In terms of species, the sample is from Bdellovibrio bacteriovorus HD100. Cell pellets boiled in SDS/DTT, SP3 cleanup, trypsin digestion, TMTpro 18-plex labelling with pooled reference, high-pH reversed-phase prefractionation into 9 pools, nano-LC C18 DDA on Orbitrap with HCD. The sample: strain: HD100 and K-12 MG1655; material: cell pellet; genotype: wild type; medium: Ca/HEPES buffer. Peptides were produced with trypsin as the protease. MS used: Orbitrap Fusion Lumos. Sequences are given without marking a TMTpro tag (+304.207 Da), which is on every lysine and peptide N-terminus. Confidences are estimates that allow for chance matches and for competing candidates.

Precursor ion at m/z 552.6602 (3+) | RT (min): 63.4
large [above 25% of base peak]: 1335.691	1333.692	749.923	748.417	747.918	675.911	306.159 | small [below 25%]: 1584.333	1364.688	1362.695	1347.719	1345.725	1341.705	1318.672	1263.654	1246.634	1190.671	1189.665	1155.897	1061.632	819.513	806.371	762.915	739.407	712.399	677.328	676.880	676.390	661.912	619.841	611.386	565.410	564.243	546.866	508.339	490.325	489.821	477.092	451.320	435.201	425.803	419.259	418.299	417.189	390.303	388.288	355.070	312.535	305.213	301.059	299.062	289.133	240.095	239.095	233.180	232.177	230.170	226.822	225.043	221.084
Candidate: LKELEEMR (high, 99%)
Mods: only the fixed ones
Chemical formula: C60[13C]14H128N14[15N]4O21S
Calculated mass: 1654.9573 Da
Precursor mass error: +0.9 ppm
Matched intensity: 24%
Bonds covered: 6 of 7
Measured neutral mass: 1654.959 Da
Marked peaks:
  306.159 y2
  435.201 y3
  564.243 y4
  677.328 y5
  806.371 y6
  619.841 y7²⁺
  418.299 b1
  425.803 b2²⁺
  490.325 b3²⁺
  546.866 b4²⁺
  611.386 b5²⁺
  675.911 b6²⁺
  289.133 y2-NH3
  417.189 y3-H2O
  390.303 a1
  305.213 intact tag